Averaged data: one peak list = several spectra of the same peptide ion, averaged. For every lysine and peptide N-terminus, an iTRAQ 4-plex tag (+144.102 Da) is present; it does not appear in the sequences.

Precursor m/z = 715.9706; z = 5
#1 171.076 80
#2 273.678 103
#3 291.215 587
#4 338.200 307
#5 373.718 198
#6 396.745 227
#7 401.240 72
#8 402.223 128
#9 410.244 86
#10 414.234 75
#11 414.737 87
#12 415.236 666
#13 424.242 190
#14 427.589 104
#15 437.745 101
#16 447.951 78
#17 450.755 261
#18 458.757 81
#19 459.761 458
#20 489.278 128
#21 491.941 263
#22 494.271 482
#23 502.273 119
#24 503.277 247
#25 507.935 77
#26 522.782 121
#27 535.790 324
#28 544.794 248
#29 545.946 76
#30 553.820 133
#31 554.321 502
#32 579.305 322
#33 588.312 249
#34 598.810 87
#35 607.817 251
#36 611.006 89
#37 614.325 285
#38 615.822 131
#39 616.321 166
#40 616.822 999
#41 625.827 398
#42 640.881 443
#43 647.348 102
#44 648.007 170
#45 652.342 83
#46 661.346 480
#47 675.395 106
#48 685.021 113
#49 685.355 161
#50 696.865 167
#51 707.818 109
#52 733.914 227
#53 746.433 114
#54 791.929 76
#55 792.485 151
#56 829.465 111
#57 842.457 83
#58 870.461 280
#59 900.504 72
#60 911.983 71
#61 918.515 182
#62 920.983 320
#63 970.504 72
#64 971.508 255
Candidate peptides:
1. KEEATASTSGAANQTTGTDADKTDKNDK: confident
Modified residues: only the fixed ones; Matched intensity: 70%
Peak assignments:
y1: 291.215
y4: 792.485
y4(2+): 396.745
y7(2+): 640.881
y7(3+): 427.589
y9(2+): 733.914
y12(2+): 870.461
y13(2+): 920.983
y13(3+): 614.325
y14(2+): 971.508
y14(3+): 648.007
b2(2+): 273.678
b3: 675.395
b3(2+): 338.200
b4: 746.433
b4(2+): 373.718
b5(2+): 424.242
b6: 918.515
b6(2+): 459.761
b7(2+): 503.277
b10(2+): 625.827
b11(2+): 661.346
b12(2+): 696.865
y3-18: 502.273
y13-18(2+): 911.983
b5-18: 829.465
b5-18(2+): 415.236
b6-18: 900.504
b6-18(2+): 450.755
b7-18(2+): 494.271
b8-18(2+): 544.794
b9-18(2+): 588.312
b10-18(2+): 616.822
b11-18(2+): 652.342
internal DKT: 489.278

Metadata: organism=Plasmodium falciparum. Fragmentation mode: HCD.